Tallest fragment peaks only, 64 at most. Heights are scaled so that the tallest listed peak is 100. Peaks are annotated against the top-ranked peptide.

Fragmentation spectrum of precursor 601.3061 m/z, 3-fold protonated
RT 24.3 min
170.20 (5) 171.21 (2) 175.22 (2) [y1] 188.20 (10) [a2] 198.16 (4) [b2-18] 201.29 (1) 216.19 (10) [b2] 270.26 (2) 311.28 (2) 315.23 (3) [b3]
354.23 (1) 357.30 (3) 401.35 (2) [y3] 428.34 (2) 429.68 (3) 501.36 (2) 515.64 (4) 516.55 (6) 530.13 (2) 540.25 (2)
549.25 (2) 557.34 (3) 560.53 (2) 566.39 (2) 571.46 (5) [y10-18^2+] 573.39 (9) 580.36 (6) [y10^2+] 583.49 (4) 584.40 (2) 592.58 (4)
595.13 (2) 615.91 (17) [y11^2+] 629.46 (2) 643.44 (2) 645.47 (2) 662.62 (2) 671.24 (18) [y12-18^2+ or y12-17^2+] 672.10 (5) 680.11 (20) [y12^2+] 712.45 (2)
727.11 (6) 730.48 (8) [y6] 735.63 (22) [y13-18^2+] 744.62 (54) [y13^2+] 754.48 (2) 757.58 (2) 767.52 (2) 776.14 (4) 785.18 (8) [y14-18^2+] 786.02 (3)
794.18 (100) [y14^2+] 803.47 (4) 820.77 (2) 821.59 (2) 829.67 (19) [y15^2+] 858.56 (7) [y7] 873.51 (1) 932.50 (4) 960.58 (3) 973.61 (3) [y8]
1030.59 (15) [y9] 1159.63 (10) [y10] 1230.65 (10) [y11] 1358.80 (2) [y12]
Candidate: (+57.02)-SAVEQAEGDKQSNIIR 65%; alternatively something else 35%

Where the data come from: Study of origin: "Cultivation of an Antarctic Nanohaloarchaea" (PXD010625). Peptides were produced with trypsin as the protease. Measured on Orbitrap Fusion Lumos. The fragment scans are low resolution (about ±0.5 m/z).